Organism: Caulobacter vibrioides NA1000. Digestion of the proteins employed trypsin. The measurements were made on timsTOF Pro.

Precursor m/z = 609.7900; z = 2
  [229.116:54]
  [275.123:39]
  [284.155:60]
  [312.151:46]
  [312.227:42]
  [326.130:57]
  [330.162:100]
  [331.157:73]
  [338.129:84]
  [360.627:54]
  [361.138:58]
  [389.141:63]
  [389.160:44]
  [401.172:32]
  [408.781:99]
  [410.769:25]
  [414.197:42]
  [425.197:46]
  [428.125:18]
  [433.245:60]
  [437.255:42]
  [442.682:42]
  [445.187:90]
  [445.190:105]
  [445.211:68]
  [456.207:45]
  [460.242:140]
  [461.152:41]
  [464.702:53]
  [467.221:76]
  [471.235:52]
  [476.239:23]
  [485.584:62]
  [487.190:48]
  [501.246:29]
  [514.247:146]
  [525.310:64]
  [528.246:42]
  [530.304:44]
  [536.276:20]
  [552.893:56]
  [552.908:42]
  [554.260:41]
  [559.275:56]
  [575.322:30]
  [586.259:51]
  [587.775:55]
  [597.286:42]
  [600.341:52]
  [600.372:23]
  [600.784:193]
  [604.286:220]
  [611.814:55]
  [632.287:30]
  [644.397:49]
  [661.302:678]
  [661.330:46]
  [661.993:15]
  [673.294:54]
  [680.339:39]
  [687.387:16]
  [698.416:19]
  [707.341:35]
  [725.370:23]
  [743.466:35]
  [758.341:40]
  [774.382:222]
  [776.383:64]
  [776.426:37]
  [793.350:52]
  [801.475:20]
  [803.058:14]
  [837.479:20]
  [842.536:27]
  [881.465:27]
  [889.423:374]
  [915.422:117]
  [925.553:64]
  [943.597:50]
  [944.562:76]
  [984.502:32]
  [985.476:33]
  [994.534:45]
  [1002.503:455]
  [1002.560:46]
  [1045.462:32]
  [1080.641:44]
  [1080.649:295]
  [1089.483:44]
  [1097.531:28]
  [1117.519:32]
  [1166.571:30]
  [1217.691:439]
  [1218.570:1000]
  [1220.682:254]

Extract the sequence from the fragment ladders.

For the precursor at m/z 609.7900 in charge state 2+, the neutral mass is 1217.565 Da.

The y-ion series, read from the C-terminus, with a start of 19.018 (water plus a proton):
y? 467.221: +448.203 = a stretch of undetermined residues
y? 604.286: +137.065 = H
y? 661.302: +57.016 = G
y? 774.382: +113.080 = L/I
y? 889.423: +115.041 = D
y? 1002.503: +113.080 = L/I
y? 1117.519: +115.016 = D
From the last y ion up to MH+: 101.05 = T

Series: b; read from: N-terminus; start: a proton (1.007):
b? 330.162: +329.155 = a stretch of undetermined residues
b? 445.190: +115.028 = D
b? 915.422: +470.232 = a stretch of undetermined residues
Gap between the last b ion and the whole peptide (MH+, less water): 285.14 = a gap that could be E + R, or V + W

From b 915.422, y 467.221 and the neutral mass: 163.06 = Y

These steps get as far as TDLDLGHY(285.14 Da), leaving the gaps open. L = Leu or Ile.

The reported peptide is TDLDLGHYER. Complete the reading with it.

Gap 285.14 -> ER (285.144)
Peptide mass: 1217.568 Da (calculated).

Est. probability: 99%
Peak annotations: 312.15 b_3-H2O, 330.16 b_3, 331.16 y_5++, 445.19 b_4, 445.21 y_7++, 467.22 y_3, 471.24 int LGHY, 487.19 int GHYE, 559.28 y_9++, 597.29 b_6-H2O, 600.78 prec-H2O++, 604.29 y_4, 661.30 y_5, 774.38 y_6, 889.42 y_7, 915.42 b_8, 984.50 y_8-H2O, 985.48 y_8-NH3, 1002.50 y_8, 1117.52 y_9, 1218.57 prec